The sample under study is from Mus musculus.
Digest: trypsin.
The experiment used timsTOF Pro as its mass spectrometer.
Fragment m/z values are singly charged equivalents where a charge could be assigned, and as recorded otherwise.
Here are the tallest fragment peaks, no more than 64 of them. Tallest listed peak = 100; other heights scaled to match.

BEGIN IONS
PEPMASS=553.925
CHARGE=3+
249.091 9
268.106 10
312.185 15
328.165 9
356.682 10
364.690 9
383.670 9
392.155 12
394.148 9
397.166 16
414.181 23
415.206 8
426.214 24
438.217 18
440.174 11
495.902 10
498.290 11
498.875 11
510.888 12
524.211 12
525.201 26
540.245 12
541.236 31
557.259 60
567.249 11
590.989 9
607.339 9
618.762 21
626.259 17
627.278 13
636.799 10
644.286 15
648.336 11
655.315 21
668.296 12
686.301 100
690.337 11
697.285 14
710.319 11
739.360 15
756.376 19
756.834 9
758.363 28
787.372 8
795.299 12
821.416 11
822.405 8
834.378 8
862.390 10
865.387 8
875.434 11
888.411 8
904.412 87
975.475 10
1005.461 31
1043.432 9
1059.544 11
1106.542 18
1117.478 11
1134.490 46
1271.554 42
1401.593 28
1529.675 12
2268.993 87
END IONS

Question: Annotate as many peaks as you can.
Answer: y3 +NHR at 426.214, y4 +M at 557.259, y5 +E at 686.301, y7 +FA at 904.412, y8 +T at 1005.461, y9 +E at 1134.490, y10 +H at 1271.554, b5 at 655.315, b5++ at 328.165, b6 +T at 756.376, y4-NH3 at 540.245, y5-H2O at 668.296, y9-NH3 at 1117.478, y10-H2O++ at 627.278, y11-NH3 at 1401.593, y12-NH3 at 1529.675

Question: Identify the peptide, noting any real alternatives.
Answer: LQFHETFAEMNHR - high

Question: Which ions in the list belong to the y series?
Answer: y3, y4, y5, y7, y8, y9 and y10.

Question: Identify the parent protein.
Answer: Cytochrome c oxidase subunit 4 isoform 2, mitochondrial (Cox4i2, Q91W29), residues 87 to 99.